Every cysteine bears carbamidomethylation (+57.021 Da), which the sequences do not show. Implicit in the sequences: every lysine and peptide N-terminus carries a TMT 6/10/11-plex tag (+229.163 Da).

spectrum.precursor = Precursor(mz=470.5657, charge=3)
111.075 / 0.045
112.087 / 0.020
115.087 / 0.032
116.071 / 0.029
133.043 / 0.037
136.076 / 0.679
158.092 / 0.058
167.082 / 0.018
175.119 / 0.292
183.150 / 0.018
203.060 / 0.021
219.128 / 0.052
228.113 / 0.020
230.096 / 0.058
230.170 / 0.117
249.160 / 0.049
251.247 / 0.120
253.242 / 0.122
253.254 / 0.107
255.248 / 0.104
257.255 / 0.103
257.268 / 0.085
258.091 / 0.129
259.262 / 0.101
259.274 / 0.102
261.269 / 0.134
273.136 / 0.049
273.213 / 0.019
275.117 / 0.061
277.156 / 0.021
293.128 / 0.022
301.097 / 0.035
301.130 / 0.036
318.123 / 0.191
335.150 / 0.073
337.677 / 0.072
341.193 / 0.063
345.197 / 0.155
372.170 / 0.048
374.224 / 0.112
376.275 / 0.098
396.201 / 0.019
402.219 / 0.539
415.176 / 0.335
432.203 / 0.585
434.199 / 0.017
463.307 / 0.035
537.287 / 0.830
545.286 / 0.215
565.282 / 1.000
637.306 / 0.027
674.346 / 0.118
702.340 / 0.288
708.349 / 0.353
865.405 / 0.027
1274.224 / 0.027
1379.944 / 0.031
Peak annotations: y1 175.119; y2 335.150; y3 432.203; y4 545.286; y5 708.349; b1 345.197; b2 402.219; b3 565.282; b4 702.340; b5 865.405; y1-NH3 158.092; y2-NH3 318.123; y3-NH3 415.176; a2 374.224; a3 537.287; a4 674.346; internal PC-CO 230.096; internal YI-CO 249.160; internal PC 258.091; internal YH-CO 273.136; internal YI 277.156; internal YH 301.130; imm. R-NH3 112.087; imm. C(cam) 133.043; imm. Y 136.076; cleaved tag 230.170
Sequence: DGYHYIPCR
Match confidence: 99%
Precursor mass error: -0.6 ppm | Intensity explained: 78% | Backbone bonds with an ion: 8 of 8 | Neutral mass: 1408.675 Da

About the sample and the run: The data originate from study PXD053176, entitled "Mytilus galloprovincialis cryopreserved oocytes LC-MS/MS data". The sample is from Mytilus galloprovincialis. Recorded for this sample: material: oocytes; multiplexed conditions: seawater control, DMSO 1.5 M, ethylene glycol 1.5 M, each cryoprotectant with flash freezing or monitored slow freezing; fraction: 2. The peptides come from proteins digested with trypsin. Measurements were performed with LTQ Orbitrap Elite as the instrument.